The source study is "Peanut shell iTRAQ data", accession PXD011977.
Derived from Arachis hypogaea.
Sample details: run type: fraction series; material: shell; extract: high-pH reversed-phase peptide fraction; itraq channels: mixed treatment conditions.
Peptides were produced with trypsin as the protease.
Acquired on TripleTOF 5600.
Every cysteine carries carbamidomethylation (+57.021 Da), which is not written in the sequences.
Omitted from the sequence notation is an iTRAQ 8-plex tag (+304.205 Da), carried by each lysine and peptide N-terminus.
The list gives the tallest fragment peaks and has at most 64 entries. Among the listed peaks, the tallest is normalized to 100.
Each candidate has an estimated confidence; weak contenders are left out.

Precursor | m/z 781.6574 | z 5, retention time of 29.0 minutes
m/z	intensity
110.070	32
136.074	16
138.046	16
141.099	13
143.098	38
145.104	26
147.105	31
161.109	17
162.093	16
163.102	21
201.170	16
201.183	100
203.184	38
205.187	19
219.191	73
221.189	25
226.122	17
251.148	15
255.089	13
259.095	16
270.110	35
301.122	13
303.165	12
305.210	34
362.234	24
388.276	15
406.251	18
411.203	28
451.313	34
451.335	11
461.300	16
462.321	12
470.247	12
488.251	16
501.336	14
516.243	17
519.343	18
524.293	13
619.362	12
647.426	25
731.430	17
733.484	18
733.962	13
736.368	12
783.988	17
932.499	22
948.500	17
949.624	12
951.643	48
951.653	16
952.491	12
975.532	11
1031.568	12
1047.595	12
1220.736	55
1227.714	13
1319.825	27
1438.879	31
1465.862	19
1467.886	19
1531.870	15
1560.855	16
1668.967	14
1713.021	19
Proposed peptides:
1. TLKPGDVFVFPQGQLHYQVNSGKK, probable, 90%
Calculated monoisotopic mass: 3903.2446 Da | Intensity explained: 27% | Bonds covered: 7 of 23 | Protein match: Germin-like protein (Ahy_A09g045604, A0A445BMQ6) | Position in protein: 137-160 | Organism: Arachis hypogaea | Measured neutral mass: 3903.251 Da | Order not fixed by the main ion series: T1-L2, P4-D6, F8-F10, P11-L15, H16-K23
Annotation:
110.070	32	imm(H)
136.074	16	imm(Y)
138.046	16	none
141.099	13	none
143.098	38	none
145.104	26	none
147.105	31	none
161.109	17	none
162.093	16	none
163.102	21	none
201.170	16	none
201.183	100	none
203.184	38	none
205.187	19	none
219.191	73	none
221.189	25	none
226.122	17	none
251.148	15	none
255.089	13	none
259.095	16	none
270.110	35	internal-PGD
301.122	13	none
303.165	12	none
305.210	34	intact tag
362.234	24	none
388.276	15	none
406.251	18	none
411.203	28	none
451.313	34	y1
451.335	11	none
461.300	16	none
462.321	12	none
470.247	12	none
488.251	16	none
501.336	14	b2-18
516.243	17	internal-PGDVF
519.343	18	b2
524.293	13	none
619.362	12	none
647.426	25	none
731.430	17	y14^3
733.484	18	none
733.962	13	none
736.368	12	none
783.988	17	none
932.499	22	none
948.500	17	none
949.624	12	none
951.643	48	b3
951.653	16	none
952.491	12	none
975.532	11	none
1031.568	12	none
1047.595	12	none
1220.736	55	b6
1227.714	13	none
1319.825	27	b7
1438.879	31	none
1465.862	19	none
1467.886	19	none
1531.870	15	none
1560.855	16	none
1668.967	14	y9
1713.021	19	b10